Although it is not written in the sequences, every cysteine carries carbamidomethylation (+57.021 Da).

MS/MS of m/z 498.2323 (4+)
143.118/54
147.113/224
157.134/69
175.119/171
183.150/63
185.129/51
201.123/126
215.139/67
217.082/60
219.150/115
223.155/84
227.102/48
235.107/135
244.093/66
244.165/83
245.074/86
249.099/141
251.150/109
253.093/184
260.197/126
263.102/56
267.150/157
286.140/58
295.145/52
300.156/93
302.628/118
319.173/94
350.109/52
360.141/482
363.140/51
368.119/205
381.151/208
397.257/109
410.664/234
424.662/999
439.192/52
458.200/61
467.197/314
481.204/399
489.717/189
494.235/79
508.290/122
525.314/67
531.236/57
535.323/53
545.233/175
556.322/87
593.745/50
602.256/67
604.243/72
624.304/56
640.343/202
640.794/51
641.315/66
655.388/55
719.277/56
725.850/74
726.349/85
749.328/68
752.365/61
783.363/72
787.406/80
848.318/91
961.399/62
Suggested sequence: HDDVHDELQNFDQHIK, probability 0.99
Monoisotopic mass: 1988.8977 Da; Bond coverage: 13 of 15; Protein match: Spectrin beta chain (unc-70, E0AHA7); Location: 845-860; Taxon: Caenorhabditis elegans
Fragment matches:
- y1, 147.113
- y2, 260.197
- y3, 397.257
- y4, 525.314
- y5, 640.343
- y6, 787.406
- b2, 253.093
- b3, 368.119
- b5, 604.243
- b5 2+, 302.628
- b6, 719.277
- b6 2+, 360.141
- b7, 848.318
- b7 2+, 424.662
- b8, 961.399
- b8 2+, 481.204
- b9 2+, 545.233
- b10 2+, 602.256
- y4-NH3, 508.290
- b3-H2O, 350.109
- b10-NH3 2+, 593.745
- internal-HI-CO, 223.155
- internal-FD-CO, 235.107
- internal-DQ, 244.093
- internal-HI, 251.150
- internal-FD, 263.102
- internal-DQH, 381.151
- internal-DQHI, 494.235

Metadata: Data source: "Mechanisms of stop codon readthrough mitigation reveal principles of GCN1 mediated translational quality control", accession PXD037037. Organisms in this study: Caenorhabditis elegans and Homo sapiens. For digestion, trypsin was used. Note that the data were acquired on Q Exactive HF with HCD fragmentation.